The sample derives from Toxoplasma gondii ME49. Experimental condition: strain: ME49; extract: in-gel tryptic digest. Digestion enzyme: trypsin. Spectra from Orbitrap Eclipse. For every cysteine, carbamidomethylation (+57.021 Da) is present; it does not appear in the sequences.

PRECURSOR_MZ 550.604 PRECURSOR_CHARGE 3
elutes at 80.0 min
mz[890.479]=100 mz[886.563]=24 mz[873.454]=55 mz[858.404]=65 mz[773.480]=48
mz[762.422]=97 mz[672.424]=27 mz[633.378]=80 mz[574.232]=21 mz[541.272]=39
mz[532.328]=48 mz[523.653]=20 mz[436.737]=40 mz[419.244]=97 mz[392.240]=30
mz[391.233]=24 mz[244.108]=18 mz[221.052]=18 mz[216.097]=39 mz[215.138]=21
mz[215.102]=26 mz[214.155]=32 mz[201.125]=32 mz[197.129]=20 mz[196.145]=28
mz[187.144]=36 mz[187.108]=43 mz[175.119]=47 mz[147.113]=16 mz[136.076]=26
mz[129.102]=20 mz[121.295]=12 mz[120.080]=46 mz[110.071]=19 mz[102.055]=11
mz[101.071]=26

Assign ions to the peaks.
175.119 y1 +R; 419.244 y3 +MI; 532.328 y4 +I; 633.378 y5 +T; 762.422 y6 +E; 890.479 y7 +Q; 216.097 b2 +SQ; 574.232 b5 +GWD; 873.454 y7-NH3; 436.737 y7-H2O 2+; 187.108 SV internal; 187.144 TI-CO internal; 197.129 TI-H2O internal; 215.138 TI internal; 244.108 GW internal; 101.071 imm(Q); 102.055 imm(E)

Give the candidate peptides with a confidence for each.
SQGWDSVQETIMIR
P(correct): 99%

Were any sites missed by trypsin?
None were missed.